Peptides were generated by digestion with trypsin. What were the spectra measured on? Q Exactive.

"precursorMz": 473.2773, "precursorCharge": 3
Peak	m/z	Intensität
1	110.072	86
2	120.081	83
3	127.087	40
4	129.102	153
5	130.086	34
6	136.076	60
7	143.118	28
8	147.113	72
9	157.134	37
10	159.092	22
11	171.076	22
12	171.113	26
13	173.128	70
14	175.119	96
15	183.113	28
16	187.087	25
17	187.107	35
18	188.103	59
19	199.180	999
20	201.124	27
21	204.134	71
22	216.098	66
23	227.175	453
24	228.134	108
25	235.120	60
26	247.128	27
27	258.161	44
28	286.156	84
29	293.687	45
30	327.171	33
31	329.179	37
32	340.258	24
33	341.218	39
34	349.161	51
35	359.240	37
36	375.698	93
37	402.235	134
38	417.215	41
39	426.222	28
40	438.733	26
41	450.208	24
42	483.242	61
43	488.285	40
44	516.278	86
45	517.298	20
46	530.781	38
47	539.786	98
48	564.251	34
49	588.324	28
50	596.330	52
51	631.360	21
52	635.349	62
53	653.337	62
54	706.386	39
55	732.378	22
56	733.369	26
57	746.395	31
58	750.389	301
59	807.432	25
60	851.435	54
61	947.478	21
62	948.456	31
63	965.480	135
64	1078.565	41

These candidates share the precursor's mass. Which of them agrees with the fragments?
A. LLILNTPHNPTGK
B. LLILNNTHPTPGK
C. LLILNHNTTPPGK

A, i.e. LLILNTPHNPTGK. For the b and y ions, the match counts are 17 for A, 12 for B and 11 for C.

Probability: 0.99
Matched peaks: 110.07 [imm. H] | 129.10 [y1-H2O] | 130.09 [y1-NH3] | 147.11 [y1] | 187.11 [y2-NH3] | 188.10 [int(NT-CO)] | 199.18 [a2] | 204.13 [y2] | 216.10 [int(NT)] | 227.18 [b2] | 228.13 [int(LN)] | 235.12 [int(PH)] | 327.17 [y6(2+)] | 329.18 [int(LNT)] | 340.26 [b3] | 341.22 [int(ILN)] | 349.16 [int(PHN)] | 375.70 [y7(2+)] | 402.24 [y4] | 417.22 [y8-H2O(2+)] | 426.22 [y8(2+)] | 450.21 [int(NTPH)] | 483.24 [y9(2+)] | 516.28 [y5] | 530.78 [y10-H2O(2+)] | 539.79 [y10(2+)] | 596.33 [y11(2+)] | 653.34 [y6] | 732.38 [y7-H2O] | 733.37 [y7-NH3] | 750.39 [y7] | 851.44 [y8] | 948.46 [y9-NH3] | 965.48 [y9] | 1078.57 [y10]